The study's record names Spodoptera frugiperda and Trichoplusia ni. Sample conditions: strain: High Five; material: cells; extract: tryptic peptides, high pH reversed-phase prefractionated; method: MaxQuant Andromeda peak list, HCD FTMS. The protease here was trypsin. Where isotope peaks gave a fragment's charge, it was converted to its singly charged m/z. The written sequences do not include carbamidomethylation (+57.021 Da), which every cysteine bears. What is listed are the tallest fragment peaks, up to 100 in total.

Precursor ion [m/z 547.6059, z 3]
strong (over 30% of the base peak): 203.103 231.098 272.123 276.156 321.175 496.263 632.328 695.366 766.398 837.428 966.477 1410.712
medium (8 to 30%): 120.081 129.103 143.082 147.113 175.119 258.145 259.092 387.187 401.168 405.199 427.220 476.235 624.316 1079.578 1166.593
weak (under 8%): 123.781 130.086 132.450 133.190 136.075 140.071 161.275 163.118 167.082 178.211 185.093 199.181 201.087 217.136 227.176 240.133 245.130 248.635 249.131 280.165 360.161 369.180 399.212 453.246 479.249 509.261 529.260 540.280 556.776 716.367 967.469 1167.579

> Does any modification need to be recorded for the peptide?
Negative.

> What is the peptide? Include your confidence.
TEFPSLEAAAQPSHR 0.99

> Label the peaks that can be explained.
120.081 [imm(F)], 143.082 [AA internal], 167.082 [PS-18 internal], 175.119 [y1], 185.093 [PS internal], 201.087 [EA internal], 203.103 [a2], 217.136 [FP-28 internal], 231.098 [b2], 245.130 [FP internal], 248.635 [y4(2+)], 272.123 [EAA internal], 360.161 [b3-18], 399.212 [y3], 427.220 [PSLE internal], 496.263 [y4], 540.280 [y10(2+)], 624.316 [y5], 632.328 [y12(2+)], 695.366 [y6], 766.398 [y7], 837.428 [y8], 966.477 [y9], 1166.593 [y11], 1410.712 [y13]

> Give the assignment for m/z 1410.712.
Identity of m/z 1410.712: y13 - the last 13 residues (FPSLEAAAQPSHR), charge 1+.

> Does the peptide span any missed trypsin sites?
There are none.

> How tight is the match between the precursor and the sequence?
With a calculated m/z of 547.6058, the error comes to +0.3 ppm.

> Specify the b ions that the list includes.
b2.